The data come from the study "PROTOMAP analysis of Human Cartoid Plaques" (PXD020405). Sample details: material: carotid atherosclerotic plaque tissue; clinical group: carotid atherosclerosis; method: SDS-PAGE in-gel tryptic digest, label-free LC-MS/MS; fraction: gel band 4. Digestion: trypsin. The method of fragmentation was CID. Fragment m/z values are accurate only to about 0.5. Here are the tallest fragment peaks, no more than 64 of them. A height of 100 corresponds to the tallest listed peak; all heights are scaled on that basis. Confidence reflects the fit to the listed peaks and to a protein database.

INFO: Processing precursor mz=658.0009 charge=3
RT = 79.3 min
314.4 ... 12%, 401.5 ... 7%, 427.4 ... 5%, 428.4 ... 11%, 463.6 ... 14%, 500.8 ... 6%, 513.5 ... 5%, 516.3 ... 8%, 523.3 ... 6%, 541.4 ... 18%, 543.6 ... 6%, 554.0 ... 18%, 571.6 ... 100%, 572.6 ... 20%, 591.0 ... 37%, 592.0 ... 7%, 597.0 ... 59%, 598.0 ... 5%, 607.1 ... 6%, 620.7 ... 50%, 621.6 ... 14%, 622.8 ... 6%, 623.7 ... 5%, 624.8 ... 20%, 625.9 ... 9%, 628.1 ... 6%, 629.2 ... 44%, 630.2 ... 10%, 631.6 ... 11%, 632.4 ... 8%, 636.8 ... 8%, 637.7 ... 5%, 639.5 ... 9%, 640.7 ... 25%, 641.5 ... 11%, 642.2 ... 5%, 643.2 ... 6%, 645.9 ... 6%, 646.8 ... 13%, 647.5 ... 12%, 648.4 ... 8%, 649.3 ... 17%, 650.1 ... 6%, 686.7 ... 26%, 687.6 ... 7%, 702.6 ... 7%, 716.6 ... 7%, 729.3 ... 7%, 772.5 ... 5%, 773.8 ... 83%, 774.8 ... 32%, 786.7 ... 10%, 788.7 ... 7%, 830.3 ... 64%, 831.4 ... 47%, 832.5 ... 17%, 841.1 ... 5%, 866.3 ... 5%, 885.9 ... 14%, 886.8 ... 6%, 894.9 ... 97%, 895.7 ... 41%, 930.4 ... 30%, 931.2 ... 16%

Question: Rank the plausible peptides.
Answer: IAELC(+71.04)DDPKERDDILR [0.90]

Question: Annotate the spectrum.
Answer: 571.6 y9++ | 894.9 y14++ | 773.8 y12++ | 830.3 y13++ | 597.0 y14+++ | 620.7 y15+++ | 629.2 y10++ | 930.4 y15++ | 686.7 y11++ | 786.7 b13++ | 516.3 y4 | 401.5 y3 | 427.4 b4